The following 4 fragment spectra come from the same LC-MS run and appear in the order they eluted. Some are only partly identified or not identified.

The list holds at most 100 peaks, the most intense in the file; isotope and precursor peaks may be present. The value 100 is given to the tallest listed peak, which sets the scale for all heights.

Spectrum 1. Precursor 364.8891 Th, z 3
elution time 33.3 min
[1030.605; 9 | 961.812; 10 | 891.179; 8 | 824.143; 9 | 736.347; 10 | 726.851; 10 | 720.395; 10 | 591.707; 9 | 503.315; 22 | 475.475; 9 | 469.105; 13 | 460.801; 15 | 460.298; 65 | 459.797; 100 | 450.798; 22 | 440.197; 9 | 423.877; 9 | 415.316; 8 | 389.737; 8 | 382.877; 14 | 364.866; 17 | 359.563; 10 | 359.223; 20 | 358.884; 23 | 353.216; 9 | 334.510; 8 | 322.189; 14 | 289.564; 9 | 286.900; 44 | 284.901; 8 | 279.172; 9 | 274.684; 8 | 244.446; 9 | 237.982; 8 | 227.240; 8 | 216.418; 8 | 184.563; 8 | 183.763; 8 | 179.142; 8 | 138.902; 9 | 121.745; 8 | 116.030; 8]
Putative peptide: unknown
Measured neutral mass: 1091.645 Da

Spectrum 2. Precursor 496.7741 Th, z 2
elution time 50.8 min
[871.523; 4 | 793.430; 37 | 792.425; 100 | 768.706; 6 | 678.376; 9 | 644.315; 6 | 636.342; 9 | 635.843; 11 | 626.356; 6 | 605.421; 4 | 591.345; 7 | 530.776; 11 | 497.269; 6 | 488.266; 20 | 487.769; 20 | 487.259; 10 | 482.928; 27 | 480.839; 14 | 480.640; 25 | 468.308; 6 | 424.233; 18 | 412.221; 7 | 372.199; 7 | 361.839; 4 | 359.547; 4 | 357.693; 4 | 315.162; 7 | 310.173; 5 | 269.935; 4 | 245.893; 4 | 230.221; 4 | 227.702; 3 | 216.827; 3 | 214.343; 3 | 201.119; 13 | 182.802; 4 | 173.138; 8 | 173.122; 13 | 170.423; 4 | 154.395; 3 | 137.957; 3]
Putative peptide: TVNSPAIYK
ID confidence: 90%
Elemental formula: C45H73N11O14 | Bonds covered: 4 of 8 | Source protein: Probable U3 small nucleolar RNA-associated protein 11 (UTP11, Q9Y3A2) | Measured neutral mass: 991.534 Da | Stretches of unproven order: T1-V2, P5-I7, Y8-K9
Fragment annotation: 201.12 is b2, 310.17 is y2, 315.16 is b3, 487.77 is prec-H2O^2, 591.35 is y5, 678.38 is y6, 792.43 is y7, 793.43 is y7 13C

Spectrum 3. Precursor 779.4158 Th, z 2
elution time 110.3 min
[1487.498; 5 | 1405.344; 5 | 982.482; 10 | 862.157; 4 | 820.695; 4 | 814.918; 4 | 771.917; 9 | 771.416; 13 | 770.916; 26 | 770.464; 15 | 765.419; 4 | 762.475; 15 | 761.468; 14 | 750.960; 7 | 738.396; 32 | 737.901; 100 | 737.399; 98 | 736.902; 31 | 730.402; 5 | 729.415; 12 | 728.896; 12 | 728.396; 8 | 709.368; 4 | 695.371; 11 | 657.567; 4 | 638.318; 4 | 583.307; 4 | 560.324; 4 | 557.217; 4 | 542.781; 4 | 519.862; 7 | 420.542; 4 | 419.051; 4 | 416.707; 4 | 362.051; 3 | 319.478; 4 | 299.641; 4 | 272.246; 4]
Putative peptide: not identified
Measured neutral mass: 1556.817 Da

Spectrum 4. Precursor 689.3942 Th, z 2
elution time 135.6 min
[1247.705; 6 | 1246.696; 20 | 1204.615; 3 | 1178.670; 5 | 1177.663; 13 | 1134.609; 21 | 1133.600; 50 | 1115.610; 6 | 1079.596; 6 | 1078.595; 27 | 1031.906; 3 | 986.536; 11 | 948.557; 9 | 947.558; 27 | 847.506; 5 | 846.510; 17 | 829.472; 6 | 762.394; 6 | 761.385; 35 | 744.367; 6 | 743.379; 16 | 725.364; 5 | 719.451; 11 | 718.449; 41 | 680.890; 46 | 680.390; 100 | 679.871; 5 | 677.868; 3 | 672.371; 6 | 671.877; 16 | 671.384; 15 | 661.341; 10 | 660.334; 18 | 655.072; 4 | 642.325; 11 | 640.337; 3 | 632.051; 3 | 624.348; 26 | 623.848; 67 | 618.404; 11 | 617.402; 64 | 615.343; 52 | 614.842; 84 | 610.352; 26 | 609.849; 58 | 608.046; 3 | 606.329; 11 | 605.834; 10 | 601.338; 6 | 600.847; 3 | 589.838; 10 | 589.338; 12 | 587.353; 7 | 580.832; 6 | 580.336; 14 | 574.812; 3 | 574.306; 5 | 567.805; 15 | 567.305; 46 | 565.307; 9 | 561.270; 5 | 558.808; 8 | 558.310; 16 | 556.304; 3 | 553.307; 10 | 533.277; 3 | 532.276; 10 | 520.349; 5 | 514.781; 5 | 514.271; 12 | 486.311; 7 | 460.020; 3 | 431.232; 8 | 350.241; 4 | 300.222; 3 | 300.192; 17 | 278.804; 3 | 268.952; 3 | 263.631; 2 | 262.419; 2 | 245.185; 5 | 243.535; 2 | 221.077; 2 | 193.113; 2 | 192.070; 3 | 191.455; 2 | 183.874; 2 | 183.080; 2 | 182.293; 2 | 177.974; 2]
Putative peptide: LSVMAAFAGTAILL
ID confidence: 80%
Measured neutral mass: 1376.774 Da
Fragment annotation: 245.19 is y2, 300.19 is b3, 431.23 is b4, 680.39 is prec-H2O^2, 680.89 is prec-H2O^2 13C, 947.56 is y10, 948.56 is y10 13C, 1078.60 is y11, 1079.60 is y11 13C, 1133.60 is b12, 1134.61 is b12 13C, 1177.66 is y12, 1178.67 is y12 13C, 1246.70 is b13, 1247.71 is b13 13C

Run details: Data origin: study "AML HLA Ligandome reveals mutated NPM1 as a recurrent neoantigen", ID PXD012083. The biological source of the sample is Homo sapiens. Data were acquired on peptides that had not been treated with a protease. Fragmentation type: CID.